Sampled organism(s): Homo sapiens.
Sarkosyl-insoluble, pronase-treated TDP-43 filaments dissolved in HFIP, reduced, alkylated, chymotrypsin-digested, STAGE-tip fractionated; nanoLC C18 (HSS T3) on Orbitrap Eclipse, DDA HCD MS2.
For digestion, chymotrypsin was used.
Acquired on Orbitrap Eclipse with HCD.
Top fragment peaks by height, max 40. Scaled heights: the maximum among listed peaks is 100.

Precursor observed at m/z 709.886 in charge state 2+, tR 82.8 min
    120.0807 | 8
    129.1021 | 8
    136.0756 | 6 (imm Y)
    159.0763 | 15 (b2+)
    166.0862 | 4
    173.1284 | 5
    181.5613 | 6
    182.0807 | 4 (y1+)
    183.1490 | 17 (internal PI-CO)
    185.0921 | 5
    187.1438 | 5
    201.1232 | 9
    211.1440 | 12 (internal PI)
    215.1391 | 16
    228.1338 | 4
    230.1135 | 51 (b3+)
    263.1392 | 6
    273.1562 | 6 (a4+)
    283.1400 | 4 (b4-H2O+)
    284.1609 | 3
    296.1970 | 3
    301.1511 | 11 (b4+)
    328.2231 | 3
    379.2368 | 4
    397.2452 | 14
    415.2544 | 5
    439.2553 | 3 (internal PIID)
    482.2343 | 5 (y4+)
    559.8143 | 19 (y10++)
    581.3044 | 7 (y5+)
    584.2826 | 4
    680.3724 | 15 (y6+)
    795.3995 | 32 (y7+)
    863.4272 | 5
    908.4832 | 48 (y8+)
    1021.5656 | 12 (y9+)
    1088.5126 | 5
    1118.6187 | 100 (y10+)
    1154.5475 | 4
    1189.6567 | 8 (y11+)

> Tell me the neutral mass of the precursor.
Subtract 1.00728 from the m/z and multiply the result by 2: 1417.757 Da.

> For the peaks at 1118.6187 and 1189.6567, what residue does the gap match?
That is a gap of 71.0380, so it matches alanine (A) (residue mass 71.0371).

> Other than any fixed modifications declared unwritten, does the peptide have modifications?
No reportable modification.

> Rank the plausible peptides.
1. TGAAPIIDVVRSGY - very strong

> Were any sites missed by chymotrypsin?
None.

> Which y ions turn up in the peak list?
y1, y4, y5, y6, y7, y8, y9, y10 and y11.

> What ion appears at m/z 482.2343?
m/z 482.2343: y4+, the last 4 residues (RSGY), charge 1+.